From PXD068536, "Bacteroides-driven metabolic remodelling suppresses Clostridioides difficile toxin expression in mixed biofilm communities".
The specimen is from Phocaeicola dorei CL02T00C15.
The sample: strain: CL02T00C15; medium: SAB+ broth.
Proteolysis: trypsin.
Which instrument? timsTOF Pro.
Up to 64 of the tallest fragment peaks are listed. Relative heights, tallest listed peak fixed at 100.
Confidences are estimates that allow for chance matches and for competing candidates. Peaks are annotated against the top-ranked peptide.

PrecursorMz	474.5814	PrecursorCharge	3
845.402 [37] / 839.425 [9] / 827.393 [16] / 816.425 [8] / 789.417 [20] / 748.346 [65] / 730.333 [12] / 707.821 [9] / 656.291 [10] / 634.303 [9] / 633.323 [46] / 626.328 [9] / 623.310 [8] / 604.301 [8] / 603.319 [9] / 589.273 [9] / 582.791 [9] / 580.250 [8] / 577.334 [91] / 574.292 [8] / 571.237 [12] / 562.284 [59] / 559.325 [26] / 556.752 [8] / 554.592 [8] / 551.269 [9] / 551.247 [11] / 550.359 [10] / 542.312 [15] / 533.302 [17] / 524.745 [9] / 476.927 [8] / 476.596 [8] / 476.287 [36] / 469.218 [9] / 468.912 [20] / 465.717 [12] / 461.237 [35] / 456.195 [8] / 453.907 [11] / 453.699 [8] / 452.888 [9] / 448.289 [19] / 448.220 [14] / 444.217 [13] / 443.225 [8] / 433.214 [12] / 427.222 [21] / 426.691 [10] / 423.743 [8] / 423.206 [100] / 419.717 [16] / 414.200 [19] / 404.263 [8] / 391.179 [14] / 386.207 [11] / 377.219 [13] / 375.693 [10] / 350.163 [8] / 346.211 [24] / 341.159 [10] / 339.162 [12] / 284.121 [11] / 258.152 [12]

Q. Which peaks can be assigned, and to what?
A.
mz,ion
346.21,y3+
461.24,y4+
562.28,y5+
633.32,y6+
748.35,y7+
845.40,y8+
423.21,y8++
476.29,b4+
577.33,b5+
789.42,b7+
574.29,b11++
443.23,y4-H2O+
730.33,y7-H2O+
827.39,y8-H2O+
414.20,y8-H2O++
589.27,y11-NH3++
559.33,b5-H2O+
386.21,b7-H2O++
468.91,parent-NH3+++
571.24,PDATN[Deamidated]A internal

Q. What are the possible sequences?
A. KVTFTPDATN[Deamidated]AQK, very likely